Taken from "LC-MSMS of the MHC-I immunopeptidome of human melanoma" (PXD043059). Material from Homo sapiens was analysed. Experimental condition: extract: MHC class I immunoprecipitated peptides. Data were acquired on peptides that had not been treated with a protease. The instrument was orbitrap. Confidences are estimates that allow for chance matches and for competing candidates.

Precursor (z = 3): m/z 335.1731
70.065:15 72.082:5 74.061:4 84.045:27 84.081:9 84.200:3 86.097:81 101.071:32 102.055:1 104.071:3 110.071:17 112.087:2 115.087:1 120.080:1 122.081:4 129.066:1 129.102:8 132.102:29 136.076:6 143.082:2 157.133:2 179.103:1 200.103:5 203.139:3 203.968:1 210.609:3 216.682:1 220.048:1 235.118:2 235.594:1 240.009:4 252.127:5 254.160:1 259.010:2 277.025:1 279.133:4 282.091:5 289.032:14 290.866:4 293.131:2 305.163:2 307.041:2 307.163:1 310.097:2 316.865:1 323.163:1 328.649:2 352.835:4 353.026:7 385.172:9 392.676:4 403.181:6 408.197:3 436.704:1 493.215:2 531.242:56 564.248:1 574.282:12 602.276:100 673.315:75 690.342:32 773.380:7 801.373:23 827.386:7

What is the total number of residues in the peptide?
Peptide length = 9 residues.

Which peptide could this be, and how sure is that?
  HQHQAAQAL 0.99

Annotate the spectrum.
  84.05 imm Q-NH3
  86.10 imm L/I
  101.07 imm Q
  110.07 imm H
  115.09 internal AA-CO
  132.10 y1
  143.08 internal AA
  200.10 internal QA
  203.14 y2
  293.13 b5-NH3 2+
  328.65 b6-NH3 2+
  385.17 b3-H2O
  392.68 b7-NH3 2+
  403.18 b3
  408.20 internal HQAA
  436.70 b8 2+
  531.24 b4
  574.28 a5
  602.28 b5
  673.32 b6
  773.38 a7
  801.37 b7

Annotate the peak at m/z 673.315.
You are looking at b6 at m/z 673.315, which corresponds to the first 6 residues (HQHQAA), charge 1+.

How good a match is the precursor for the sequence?
The computed m/z is 335.1738; the error is therefore -2.0 ppm.

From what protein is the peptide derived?
Ataxin-2 (ATXN2, Q99700), residues 1174 to 1182.